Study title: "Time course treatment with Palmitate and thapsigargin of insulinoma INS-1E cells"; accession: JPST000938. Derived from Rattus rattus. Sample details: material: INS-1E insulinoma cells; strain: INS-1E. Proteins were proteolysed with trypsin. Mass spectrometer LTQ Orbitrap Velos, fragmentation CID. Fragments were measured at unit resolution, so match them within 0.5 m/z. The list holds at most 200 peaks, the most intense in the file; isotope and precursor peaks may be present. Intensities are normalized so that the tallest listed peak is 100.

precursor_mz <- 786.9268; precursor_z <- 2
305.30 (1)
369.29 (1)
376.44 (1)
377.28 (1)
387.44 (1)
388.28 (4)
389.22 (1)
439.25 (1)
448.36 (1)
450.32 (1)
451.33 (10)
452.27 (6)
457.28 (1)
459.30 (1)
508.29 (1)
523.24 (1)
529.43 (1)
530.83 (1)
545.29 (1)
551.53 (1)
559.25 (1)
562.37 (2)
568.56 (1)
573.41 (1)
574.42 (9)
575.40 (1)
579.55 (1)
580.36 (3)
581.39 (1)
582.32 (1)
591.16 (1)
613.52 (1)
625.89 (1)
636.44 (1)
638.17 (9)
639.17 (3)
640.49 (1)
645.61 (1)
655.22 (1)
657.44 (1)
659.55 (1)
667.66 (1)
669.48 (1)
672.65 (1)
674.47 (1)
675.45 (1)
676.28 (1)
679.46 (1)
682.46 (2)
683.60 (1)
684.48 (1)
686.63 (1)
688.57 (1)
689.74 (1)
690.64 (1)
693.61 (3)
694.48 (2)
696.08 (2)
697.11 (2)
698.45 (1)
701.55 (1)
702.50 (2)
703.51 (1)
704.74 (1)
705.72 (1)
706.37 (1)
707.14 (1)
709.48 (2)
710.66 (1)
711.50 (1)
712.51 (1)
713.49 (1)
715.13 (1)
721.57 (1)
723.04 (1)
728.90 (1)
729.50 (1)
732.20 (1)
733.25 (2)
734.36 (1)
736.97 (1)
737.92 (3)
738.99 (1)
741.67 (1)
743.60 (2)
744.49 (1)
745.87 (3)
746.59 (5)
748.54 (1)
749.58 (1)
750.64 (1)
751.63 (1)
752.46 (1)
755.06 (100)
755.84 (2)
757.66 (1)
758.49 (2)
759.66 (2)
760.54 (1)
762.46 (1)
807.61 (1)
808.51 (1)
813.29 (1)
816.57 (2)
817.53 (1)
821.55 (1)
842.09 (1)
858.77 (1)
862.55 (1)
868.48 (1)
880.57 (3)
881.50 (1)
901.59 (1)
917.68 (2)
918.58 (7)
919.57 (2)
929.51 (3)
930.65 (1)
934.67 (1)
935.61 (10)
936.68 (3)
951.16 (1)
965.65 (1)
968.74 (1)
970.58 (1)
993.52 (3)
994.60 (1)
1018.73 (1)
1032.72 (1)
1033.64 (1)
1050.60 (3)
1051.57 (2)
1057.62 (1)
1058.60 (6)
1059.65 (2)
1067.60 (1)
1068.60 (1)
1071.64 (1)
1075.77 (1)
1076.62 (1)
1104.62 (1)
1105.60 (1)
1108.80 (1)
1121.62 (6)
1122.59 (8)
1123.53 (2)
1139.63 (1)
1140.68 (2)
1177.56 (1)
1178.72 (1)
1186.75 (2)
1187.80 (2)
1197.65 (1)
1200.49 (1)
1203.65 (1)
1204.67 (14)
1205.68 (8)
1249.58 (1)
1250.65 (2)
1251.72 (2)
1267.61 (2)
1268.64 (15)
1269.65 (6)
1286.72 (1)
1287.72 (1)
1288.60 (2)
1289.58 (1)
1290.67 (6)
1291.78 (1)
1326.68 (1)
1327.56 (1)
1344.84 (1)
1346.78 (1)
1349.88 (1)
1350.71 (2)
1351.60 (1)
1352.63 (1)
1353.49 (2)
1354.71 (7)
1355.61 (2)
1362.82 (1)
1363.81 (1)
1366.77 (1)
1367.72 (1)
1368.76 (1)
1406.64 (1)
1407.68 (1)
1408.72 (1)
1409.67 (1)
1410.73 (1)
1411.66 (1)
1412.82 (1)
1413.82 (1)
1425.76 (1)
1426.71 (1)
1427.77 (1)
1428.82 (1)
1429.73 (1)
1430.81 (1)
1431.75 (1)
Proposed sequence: (+304.21)-M(+15.99)ADQNLEK(+304.21)
Confidence in the match: high
Not ruled out: n/a
PTMs: an iTRAQ 8-plex tag on the N-terminus, oxidation on M1 and an iTRAQ 8-plex tag on K8 | Formula: C52[13C]14H113N17[15N]2O22S | Monoisotopic mass: 1571.8439 Da | Matched intensity: 20% | Backbone bonds with an ion: 6 of 7 | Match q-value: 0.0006 | Observed mass: 1571.839 Da
Labelled peaks: 451.33 [y1] | 452.27 [b1] | 580.36 [y2] | 581.39 [y2+i] | 638.17 [b3] | 639.17 [b3+i] | 693.61 [y3] | 694.48 [y3+i] | 880.57 [b5] | 881.50 [b5+i] | 917.68 [y5-H2O] | 918.58 [y5-NH3] | 919.57 [y5-NH3+i] | 935.61 [y5] | 936.68 [y5+i] | 993.52 [b6] | 994.60 [b6+i] | 1050.60 [y6] | 1051.57 [y6+i] | 1121.62 [y7] | 1122.59 [b7] | 1123.53 [b7+i]